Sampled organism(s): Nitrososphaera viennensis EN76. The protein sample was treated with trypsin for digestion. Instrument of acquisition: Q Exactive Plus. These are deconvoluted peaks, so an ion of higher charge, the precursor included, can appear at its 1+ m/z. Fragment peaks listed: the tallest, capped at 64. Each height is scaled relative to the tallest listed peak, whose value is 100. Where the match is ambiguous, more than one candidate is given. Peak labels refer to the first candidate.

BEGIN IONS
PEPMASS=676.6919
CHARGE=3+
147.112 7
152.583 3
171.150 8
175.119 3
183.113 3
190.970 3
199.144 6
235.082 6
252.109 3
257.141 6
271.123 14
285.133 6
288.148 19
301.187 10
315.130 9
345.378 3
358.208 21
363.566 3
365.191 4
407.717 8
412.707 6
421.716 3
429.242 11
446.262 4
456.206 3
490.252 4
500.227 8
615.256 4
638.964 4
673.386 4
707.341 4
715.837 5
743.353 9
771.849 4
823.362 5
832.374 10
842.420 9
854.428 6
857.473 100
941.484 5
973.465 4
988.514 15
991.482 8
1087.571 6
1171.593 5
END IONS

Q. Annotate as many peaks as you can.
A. 147.112 = y_1+ +K, 446.262 = y_4+ +GEI, 673.386 = y_7+ +GAV, 857.473 = y_9+ +PS, 429.242 = y_9++, 988.514 = y_10+ +M, 1087.571 = y_11+ +V, 288.148 = b_2+ +MR, 500.227 = b_4+ +PN[+0.9840], 615.256 = b_5+ +D, 743.353 = b_6+ +K, 842.420 = b_7+ +V, 421.716 = b_7++, 941.484 = b_8+ +V, 1171.593 = b_10+ +VM, 271.123 = b_2-NH3+, 412.707 = b_7-H2O++, 171.150 = int. VV-CO, 199.144 = int. VV, 456.206 = int. PN[+0.9840]DK

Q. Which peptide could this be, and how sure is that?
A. MRPN[+0.9840]DKVVVMPSGAVGEIK (0.98)

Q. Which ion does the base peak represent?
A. Assignment for m/z 857.473: y_9+, i.e. the last 9 residues (PSGAVGEIK), charge 1+.

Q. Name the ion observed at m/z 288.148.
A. m/z: 288.148 | Ion: b_2+ | Description: the first 2 residues (MR), charge 1+

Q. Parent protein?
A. Elongation factor 1-alpha (ef1a, A0A060HQ54), residues 260 to 278.

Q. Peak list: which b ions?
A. b2, b4, b5, b6, b7, b8 and b10.